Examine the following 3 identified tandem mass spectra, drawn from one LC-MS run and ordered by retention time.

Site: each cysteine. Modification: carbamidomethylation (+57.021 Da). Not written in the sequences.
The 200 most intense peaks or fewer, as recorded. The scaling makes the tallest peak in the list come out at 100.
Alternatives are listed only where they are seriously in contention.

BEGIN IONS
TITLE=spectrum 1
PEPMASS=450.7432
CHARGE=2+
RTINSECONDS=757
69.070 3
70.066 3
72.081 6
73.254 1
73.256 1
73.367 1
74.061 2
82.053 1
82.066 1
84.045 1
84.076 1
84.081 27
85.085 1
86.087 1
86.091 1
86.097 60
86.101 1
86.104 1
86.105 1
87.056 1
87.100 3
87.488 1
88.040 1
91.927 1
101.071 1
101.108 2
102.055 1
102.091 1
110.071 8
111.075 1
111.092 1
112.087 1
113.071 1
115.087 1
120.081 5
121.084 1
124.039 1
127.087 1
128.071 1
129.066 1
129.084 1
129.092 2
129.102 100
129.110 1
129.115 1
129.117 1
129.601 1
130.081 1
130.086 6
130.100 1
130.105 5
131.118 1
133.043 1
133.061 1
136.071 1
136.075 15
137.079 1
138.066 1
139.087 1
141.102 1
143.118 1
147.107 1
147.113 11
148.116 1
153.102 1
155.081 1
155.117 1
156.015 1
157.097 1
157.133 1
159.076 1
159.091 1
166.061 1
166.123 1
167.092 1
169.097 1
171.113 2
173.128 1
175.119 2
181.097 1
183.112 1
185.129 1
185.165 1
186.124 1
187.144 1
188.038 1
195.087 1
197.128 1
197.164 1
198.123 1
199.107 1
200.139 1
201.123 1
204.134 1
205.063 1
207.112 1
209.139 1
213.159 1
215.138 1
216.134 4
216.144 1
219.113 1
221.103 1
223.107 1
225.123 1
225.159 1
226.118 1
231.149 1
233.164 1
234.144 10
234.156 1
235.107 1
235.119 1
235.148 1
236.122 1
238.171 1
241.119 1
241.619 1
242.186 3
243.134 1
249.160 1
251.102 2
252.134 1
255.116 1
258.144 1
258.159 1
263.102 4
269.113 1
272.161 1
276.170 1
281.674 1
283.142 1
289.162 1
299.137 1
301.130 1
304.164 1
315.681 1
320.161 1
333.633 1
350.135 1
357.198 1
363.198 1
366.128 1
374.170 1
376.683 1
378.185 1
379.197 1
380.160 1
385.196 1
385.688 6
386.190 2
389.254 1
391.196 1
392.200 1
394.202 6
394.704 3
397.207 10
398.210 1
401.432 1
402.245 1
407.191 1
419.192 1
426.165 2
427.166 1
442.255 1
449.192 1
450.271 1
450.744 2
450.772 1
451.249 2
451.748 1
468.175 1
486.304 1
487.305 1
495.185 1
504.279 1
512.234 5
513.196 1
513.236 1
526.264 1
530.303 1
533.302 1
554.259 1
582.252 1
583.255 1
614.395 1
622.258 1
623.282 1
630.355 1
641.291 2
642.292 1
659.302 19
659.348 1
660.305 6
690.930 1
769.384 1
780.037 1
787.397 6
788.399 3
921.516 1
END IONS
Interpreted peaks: 147.11 y1, 234.14 y2, 397.21 y3, 512.23 y4, 659.30 y5, 787.40 y6, 394.20 y6(2+), 242.19 b2, 389.25 b3, 504.28 b4, 129.10 y1-H2O, 130.09 y1-NH3, 216.13 y2-H2O, 379.20 y3-H2O, 641.29 y5-H2O, 769.38 y6-H2O, 385.20 y6-H2O(2+), 385.69 y6-NH3(2+), 225.16 b2-NH3, 450.74 precursor(2+), 223.11 int. YS-CO, 235.11 int. FD-CO, 251.10 int. YS, 263.10 int. FD, 276.17 int. KF, 366.13 int. DYS, 391.20 int. KFD, 426.17 int. FDY, 513.20 int. FDYS, 554.26 int. KFDY, 84.08 K-NH3 immonium, 86.10 L/I immonium, 88.04 D immonium, 101.11 K immonium, 120.08 F immonium, 136.08 Y immonium, 85.09 K-NH3 immonium 13C, 86.09 K-NH3 immonium 13C2, 121.08 F immonium 13C, 137.08 Y immonium 13C, 148.12 y1 13C, 386.19 y6-NH3(2+) 13C, 392.20 int. KFD 13C, 394.70 y6(2+) 13C, 398.21 y3 13C, 427.17 int. FDY 13C, 451.25 precursor(2+) 13C, 451.75 precursor(2+) 13C2, 513.24 y4 13C, 642.29 y5-H2O 13C, 660.31 y5 13C, 788.40 y6 13C
Matches:
* IKFDYSK | 0.99
Mods: none | Calculated mass: 899.4753 Da | Share of listed intensity explained: 79% | Organism: Acetivibrio thermocellus

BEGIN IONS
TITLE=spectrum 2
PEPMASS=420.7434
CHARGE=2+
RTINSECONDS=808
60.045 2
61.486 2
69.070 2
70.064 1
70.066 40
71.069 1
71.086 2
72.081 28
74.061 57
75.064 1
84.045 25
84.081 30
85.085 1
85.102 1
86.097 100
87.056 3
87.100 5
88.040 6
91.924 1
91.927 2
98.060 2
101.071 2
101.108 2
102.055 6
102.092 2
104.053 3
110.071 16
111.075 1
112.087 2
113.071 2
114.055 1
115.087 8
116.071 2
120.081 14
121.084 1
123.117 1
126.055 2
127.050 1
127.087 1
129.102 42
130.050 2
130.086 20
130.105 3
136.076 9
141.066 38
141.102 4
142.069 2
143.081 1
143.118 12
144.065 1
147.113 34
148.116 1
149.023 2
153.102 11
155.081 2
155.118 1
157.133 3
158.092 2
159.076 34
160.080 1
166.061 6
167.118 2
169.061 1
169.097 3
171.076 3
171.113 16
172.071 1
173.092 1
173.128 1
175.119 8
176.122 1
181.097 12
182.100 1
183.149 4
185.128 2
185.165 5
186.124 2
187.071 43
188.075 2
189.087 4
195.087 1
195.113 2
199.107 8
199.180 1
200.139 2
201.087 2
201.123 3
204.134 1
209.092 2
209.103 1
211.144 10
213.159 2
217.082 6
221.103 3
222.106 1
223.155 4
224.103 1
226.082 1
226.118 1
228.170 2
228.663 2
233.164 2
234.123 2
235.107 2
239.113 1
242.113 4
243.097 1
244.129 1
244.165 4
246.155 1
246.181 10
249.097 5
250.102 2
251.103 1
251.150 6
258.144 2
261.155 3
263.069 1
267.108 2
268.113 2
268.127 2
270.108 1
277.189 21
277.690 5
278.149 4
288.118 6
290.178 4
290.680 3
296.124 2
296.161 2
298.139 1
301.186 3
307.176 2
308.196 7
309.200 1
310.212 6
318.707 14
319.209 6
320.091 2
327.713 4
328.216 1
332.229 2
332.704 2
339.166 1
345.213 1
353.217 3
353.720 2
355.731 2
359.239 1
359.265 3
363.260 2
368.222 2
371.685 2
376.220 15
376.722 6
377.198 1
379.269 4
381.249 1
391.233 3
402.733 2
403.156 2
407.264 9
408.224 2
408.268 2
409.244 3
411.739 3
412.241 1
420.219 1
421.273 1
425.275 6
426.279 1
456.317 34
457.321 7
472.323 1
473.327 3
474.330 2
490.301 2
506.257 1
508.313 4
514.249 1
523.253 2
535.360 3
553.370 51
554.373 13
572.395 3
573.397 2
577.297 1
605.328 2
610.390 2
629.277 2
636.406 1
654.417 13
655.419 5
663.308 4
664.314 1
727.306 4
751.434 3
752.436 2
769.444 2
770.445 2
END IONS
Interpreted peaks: 147.11 y1, 246.18 y2, 359.27 y3, 456.32 y4, 228.66 y4(2+), 553.37 y5, 277.19 y5(2+), 654.42 y6, 327.71 y6(2+), 769.44 y7, 187.07 b2, 288.12 b3, 129.10 y1-H2O, 130.09 y1-NH3, 228.17 y2-H2O, 636.41 y6-H2O, 318.71 y6-H2O(2+), 751.43 y7-H2O, 376.22 y7-H2O(2+), 169.06 b2-H2O, 270.11 b3-H2O, 577.30 b6-H2O, 159.08 a2, 411.74 precursor-H2O(2+), 167.12 int. PP-CO, 171.11 int. TP-CO, 181.10 int. TP-H2O, 183.15 int. PL-CO, 185.17 int. LV-CO, 189.09 int. DT-CO, 195.11 int. PP, 199.11 int. TP, 211.14 int. PL, 213.16 int. LV, 217.08 int. DT, 278.15 int. TPP-H2O, 296.16 int. TPP, 308.20 int. PPL, 310.21 int. PLV, 407.26 int. PPLV, 409.24 int. TPPL, 70.07 P immonium, 72.08 V immonium, 74.06 T immonium, 84.08 K-NH3 immonium, 86.10 L/I immonium, 88.04 D immonium, 101.11 K immonium, 71.07 P immonium 13C, 75.06 T immonium 13C, 85.09 K-NH3 immonium 13C, 87.10 L/I immonium 13C, 130.11 y1-H2O 13C, 148.12 y1 13C, 160.08 a2 13C, 182.10 int. TP-H2O 13C, 188.08 b2 13C, 277.69 y5(2+) 13C, 309.20 int. PPL 13C, 319.21 y6-H2O(2+) 13C, 328.22 y6(2+) 13C, 376.72 y7-H2O(2+) 13C, 408.27 int. PPLV 13C, 412.24 precursor-H2O(2+) 13C, 457.32 y4 13C, 554.37 y5 13C, 655.42 y6 13C, 752.44 y7-H2O 13C, 770.45 y7 13C
Matches:
* ADTPPLVK | 0.99
Mods: none | Calculated mass: 839.4753 Da | Share of listed intensity explained: 67% | Organism: Coprothermobacter proteolyticus

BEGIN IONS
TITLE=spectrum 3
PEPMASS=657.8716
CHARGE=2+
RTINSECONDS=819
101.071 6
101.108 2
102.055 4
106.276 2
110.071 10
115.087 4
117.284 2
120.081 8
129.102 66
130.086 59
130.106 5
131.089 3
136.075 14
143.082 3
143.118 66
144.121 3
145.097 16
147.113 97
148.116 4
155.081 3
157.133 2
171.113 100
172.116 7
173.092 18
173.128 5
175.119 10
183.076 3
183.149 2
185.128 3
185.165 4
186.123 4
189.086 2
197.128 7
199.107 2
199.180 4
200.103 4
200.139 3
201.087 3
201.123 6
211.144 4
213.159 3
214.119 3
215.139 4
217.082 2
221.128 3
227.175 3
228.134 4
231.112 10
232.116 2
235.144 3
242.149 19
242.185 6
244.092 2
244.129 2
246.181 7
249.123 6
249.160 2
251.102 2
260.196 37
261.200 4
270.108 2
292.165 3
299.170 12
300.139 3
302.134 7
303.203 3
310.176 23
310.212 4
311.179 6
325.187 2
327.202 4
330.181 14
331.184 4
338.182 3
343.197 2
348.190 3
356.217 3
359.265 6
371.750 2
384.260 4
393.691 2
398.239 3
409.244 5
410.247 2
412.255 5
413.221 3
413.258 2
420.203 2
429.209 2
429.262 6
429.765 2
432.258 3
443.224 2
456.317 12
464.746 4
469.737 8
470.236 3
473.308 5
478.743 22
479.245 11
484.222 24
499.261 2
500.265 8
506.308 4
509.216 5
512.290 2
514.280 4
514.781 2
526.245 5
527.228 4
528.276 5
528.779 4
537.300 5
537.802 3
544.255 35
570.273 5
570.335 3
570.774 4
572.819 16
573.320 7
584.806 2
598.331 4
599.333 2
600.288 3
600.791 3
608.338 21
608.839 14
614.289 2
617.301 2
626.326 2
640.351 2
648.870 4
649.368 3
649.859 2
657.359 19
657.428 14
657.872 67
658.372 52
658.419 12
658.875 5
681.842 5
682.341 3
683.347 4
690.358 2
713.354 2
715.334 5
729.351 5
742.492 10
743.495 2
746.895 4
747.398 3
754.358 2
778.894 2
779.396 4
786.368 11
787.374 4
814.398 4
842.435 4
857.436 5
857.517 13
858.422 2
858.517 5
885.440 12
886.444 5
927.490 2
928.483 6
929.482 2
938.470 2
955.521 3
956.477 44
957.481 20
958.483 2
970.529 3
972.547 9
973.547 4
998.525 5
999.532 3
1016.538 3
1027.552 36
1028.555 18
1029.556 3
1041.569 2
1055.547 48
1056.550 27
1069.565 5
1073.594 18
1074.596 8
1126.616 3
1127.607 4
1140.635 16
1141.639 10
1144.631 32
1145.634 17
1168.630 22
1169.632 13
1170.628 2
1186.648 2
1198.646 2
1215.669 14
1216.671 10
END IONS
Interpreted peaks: 147.11 y1, 260.20 y2, 359.27 y3, 473.31 y4, 742.49 y6, 371.75 y6(2+), 857.52 y7, 429.26 y7(2+), 972.55 y8, 1073.59 y9, 537.30 y9(2+), 1144.63 y10, 572.82 y10(2+), 1215.67 y11, 608.34 y11(2+), 171.11 b2, 242.15 b3, 343.20 b4, 729.35 b7, 842.44 b8, 956.48 b9, 478.74 b9(2+), 1055.55 b10, 528.28 b10(2+), 1168.63 b11, 129.10 y1-H2O, 130.09 y1-NH3, 242.19 y2-H2O, 955.52 y8-NH3, 1126.62 y10-H2O, 1127.61 y10-NH3, 1198.65 y11-NH3, 325.19 b4-H2O, 938.47 b9-H2O, 469.74 b9-H2O(2+), 143.12 a2, 928.48 a9, 1027.55 a10, 1140.64 a11, 648.87 precursor-H2O(2+), 657.87 precursor(2+), 115.09 int. AA-CO, 143.08 int. AA, 145.10 int. AT-CO, 155.08 int. AT-H2O, 173.09 int. AT, 185.17 int. VI-CO, 186.12 int. NV-CO, 189.09 int. TD-CO, 200.14 int. IN-CO, 213.16 int. VI, 214.12 int. NV, 217.08 int. TD, 228.13 int. IN, 244.13 int. AAT, 327.20 int. INV, 499.26 int. DRIN, 101.11 K immonium, 130.11 y1-H2O 13C, 131.09 y1-NH3 13C, 144.12 a2 13C, 148.12 y1 13C, 172.12 b2 13C, 261.20 y2 13C, 429.77 y7(2+) 13C, 470.24 b9-H2O(2+) 13C, 479.25 b9(2+) 13C, 528.78 b10(2+) 13C, 537.80 y9(2+) 13C, 573.32 y10(2+) 13C, 608.84 y11(2+) 13C, 649.37 precursor-H2O(2+) 13C, 658.37 precursor(2+) 13C, 658.88 precursor(2+) 13C2, 743.50 y6 13C, 858.52 y7 13C, 929.48 a9 13C, 957.48 b9 13C, 958.48 b9 13C2, 973.55 y8 13C, 1028.56 a10 13C, 1029.56 a10 13C2, 1056.55 b10 13C, 1074.60 y9 13C, 1141.64 a11 13C, 1145.63 y10 13C, 1169.63 b11 13C, 1170.63 b11 13C2, 1216.67 y11 13C
Matches:
* VAATDDRINVIK | 0.99
Mods: none | Calculated mass: 1313.7303 Da | Share of listed intensity explained: 69% | Organism: Acetivibrio thermocellus

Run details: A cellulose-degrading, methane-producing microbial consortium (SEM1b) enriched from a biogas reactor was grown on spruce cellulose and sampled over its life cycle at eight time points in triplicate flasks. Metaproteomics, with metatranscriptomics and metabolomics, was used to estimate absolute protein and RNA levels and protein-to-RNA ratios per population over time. Sample details: organism: SEM1b microbial consortium (Ruminiclostridium thermocellum, Coprothermobacter proteolyticus, Methanothermobacter thermautotrophicus and others); material: cells from culture; medium: spruce cellulose medium; time: 13 h. The digest was prepared with trypsin. Acquisition details: instrument Q Exactive, fragmentation HCD.